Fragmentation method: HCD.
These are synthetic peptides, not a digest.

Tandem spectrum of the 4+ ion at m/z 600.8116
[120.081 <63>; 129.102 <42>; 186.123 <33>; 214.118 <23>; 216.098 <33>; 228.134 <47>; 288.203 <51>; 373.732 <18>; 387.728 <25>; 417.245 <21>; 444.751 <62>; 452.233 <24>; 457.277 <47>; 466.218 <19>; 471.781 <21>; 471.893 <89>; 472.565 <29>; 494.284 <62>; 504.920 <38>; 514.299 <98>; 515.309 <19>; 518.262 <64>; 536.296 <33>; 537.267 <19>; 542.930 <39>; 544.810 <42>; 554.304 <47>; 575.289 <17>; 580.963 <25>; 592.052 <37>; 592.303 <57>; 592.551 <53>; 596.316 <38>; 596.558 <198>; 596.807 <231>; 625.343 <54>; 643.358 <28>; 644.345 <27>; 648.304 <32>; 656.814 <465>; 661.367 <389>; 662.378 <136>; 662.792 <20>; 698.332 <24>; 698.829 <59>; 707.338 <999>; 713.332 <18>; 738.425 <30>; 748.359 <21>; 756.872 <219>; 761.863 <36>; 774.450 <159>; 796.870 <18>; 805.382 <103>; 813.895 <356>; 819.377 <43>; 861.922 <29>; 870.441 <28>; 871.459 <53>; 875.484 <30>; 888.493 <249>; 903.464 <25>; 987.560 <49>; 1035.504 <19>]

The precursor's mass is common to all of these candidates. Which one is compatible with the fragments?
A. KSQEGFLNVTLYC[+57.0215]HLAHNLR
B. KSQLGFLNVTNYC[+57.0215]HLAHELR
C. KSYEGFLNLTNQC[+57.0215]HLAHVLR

Candidate B. Matched b and y fragment ions: 2 for A, 25 for B and 1 for C.

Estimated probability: 0.99
Annotation:
120.08	imm. F
186.12	internal NV-CO
214.12	internal NV
216.10	internal SQ
228.13	internal LN
288.20	y2
387.73	b7++
417.25	y3
444.75	b8++
457.28	b4
471.89	y11+++
494.28	b9++
504.92	y12+++
514.30	b5
518.26	y8++
536.30	y4-H2O
542.93	y13+++
544.81	b10++
554.30	y4
596.56	precursor-NH3++++
596.81	precursor-NH3++++ 13C
625.34	y5
643.36	b6-H2O
644.35	b6-NH3
648.30	y10-NH3++
656.81	y10++
661.37	b6
698.33	y11-H2O++
698.83	y11-NH3++
707.34	y11++
738.43	y6
748.36	y12-NH3++
756.87	y12++
774.45	b7
805.38	y13-NH3++
813.90	y13++
861.92	y14-NH3++
870.44	y14++
871.46	b8-NH3
875.48	y7
888.49	b8
987.56	b9